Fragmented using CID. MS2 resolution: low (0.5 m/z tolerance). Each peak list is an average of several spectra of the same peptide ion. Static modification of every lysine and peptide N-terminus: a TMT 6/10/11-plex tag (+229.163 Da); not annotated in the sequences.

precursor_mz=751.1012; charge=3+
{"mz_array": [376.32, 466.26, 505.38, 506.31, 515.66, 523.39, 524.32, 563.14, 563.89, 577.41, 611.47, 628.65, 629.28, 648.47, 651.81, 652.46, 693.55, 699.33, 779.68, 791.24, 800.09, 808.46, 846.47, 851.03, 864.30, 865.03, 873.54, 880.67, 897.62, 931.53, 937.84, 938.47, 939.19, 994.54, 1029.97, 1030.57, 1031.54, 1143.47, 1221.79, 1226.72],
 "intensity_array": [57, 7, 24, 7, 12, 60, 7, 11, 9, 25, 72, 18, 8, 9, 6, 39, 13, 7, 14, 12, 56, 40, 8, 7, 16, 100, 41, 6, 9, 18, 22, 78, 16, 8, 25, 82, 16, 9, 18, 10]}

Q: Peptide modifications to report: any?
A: No.

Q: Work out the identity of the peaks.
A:
| m/z | ion |
|---|---|
| 376.32 | y1 +K |
| 523.39 | y2 +F |
| 693.55 | y4 +GL |
| 897.62 | y6 +FG |
| 563.14 | y8++ +VQ |
| 1221.79 | y9 +P |
| 611.47 | y9++ |
| 873.54 | y14++ |
| 577.41 | b3 +YIA |
| 931.53 | b6 +PEQ |
| 466.26 | b6++ |
| 1030.57 | b7 +V |
| 1226.72 | b9 +PV |
| 808.46 | b13++ |
| 865.03 | b14++ +L |
| 938.47 | b15++ +F |
| 505.38 | y2-H2O |
| 880.67 | y6-NH3 |
| 524.32 | y2 iso1 |
| 1031.54 | b7 iso1 |

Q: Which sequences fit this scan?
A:
1) YIAPEQVPVQFGGLFK	99%

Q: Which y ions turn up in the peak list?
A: y1, y2, y4, y6, y8, y9 and y14.